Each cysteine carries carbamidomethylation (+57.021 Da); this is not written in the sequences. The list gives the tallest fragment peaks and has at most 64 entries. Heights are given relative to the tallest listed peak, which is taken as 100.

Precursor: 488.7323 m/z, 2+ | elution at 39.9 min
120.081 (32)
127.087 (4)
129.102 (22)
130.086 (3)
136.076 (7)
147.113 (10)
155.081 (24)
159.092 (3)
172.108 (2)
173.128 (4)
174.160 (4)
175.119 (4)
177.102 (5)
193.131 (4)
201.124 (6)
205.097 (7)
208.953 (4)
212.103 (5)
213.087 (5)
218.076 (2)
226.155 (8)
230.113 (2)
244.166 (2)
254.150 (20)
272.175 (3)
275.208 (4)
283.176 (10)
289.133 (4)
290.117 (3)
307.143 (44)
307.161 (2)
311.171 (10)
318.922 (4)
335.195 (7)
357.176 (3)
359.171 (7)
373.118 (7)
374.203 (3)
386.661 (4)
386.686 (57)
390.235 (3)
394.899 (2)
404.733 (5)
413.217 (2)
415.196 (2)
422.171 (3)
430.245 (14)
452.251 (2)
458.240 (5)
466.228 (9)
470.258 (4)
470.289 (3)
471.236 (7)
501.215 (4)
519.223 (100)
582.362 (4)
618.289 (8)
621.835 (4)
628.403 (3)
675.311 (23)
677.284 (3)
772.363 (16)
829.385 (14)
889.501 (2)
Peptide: FGPGVPDCK
Match confidence: confident, 99%
Formula: C43H65N11O13S
Calculated mass: 975.4484 Da
Error: +1.7 ppm
Intensity explained: 77%
Cleavages seen: 8 of 8
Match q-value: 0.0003
Protein: Asm3p (ASM3, Q5ABD3)
Protein's organism: Candida albicans
Residues the ladder does not order: none
Fragment ions:
imm F: 120.081
internal GP-CO: 127.087
y1-H2O: 129.102
y1-NH3: 130.086
y1: 147.113
internal GP: 155.081
a2: 177.102
b2: 205.097
internal GPG: 212.103
internal PD: 213.087
internal PGV: 254.150
y2-H2O: 289.133
y2-NH3: 290.117
y2: 307.143
internal GPGV: 311.171
b4: 359.171
internal PDC: 373.118
y7++: 386.686
y8++: 415.196
y3: 422.171
a5: 430.245
b5: 458.240
internal PGVPD: 466.228
y4-H2O: 501.215
y4: 519.223
y5: 618.289
y6: 675.311
y7: 772.363
y8: 829.385

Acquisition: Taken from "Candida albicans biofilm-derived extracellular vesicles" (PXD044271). Derived from Candida albicans. Digestion of the proteins employed trypsin. The spectra were recorded on Q Exactive HF.